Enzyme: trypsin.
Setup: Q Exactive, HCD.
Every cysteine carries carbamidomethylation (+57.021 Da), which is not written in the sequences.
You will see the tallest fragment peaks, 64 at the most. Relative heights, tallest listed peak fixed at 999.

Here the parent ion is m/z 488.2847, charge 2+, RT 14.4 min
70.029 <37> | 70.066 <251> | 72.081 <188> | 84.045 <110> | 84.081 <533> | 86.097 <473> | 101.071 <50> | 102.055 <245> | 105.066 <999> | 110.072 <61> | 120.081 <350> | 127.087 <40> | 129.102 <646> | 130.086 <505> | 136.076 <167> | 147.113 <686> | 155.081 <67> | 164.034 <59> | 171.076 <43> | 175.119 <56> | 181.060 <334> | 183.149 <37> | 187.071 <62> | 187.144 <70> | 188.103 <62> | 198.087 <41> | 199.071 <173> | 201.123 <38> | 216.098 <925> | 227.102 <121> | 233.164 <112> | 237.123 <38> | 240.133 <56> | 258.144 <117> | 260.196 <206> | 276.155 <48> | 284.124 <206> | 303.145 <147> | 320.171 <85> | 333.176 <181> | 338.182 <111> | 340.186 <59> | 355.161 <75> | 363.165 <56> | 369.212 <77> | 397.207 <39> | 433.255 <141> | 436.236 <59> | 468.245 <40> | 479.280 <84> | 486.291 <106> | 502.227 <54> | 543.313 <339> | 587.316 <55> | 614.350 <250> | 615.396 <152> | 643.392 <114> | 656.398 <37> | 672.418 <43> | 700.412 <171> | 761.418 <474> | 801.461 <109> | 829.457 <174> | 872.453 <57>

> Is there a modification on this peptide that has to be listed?
Nope.

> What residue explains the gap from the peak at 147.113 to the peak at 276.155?
For a gap of 129.042, the match is glutamate (E), with residue mass 129.043.

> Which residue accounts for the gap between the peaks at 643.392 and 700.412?
They sit 57.020 apart, and that matches glycine (G) (residue mass 57.021).

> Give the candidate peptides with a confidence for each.
YRLPIGEK
Confidence: very high, 99%

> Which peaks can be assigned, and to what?
y1 = 147.113, y1-H2O = 129.102, imm. K-NH3 = 84.081, y1-NH3 = 130.086, imm. L/I = 86.097, y5 = 543.313, imm. P = 70.066, imm. E = 102.055, y3 = 333.176, b7 = 829.457, b6 = 700.412, imm. Y = 136.076, a5 = 615.396, b2-NH3 = 303.145, b3 = 433.255, y2-H2O = 258.144, b5 = 643.392, imm. E-H2O = 84.045, a7 = 801.461, b2 = 320.171, precursor-H2O^2 = 479.280, y2 = 276.155, a6 = 672.418, internal-PIGE = 397.207, y6 = 656.398
Another precursor seems to contribute: SQFAGPEIK, 2+, precursor 488.76. Ions: b2 = 216.098, y2 = 260.196, b3 = 363.165, y4 = 486.291, y6 = 614.350, y7 = 761.418